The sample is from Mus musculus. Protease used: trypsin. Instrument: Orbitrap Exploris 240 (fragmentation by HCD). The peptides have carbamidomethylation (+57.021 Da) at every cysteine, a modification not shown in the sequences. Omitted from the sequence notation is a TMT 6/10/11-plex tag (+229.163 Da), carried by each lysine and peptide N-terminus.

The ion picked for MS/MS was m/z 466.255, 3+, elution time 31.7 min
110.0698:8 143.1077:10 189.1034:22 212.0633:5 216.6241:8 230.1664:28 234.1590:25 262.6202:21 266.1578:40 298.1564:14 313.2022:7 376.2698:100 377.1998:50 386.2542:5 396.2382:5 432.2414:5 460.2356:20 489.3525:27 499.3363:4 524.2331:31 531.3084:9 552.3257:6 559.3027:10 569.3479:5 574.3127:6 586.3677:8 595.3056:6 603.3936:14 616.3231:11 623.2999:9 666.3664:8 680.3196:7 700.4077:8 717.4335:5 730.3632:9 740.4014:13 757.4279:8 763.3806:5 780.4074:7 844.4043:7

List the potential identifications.
M[Oxidation]M[Oxidation]VGNNLK
Certainty: 0.99
Alternatives: none found

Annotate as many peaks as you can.
intact tag = 230.1664, y1 = 376.2698, b1 = 377.1998, b2-CH4SO = 460.2356, y2 = 489.3525, b2 = 524.2331, b3-CH4SO = 559.3027, y3-NH3 = 586.3677, a3 = 595.3056, y3 = 603.3936, b4-CH4SO = 616.3231, b3 = 623.2999, b4 = 680.3196, y4-NH3 = 700.4077, y4 = 717.4335, b5-CH4SO = 730.3632, y5-NH3 = 757.4279, b6-CH4SO = 844.4043

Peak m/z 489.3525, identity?
m/z 489.3525 is assigned as y2, that is, the last 2 residues (LK), charge 1+.

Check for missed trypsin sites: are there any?
None were missed.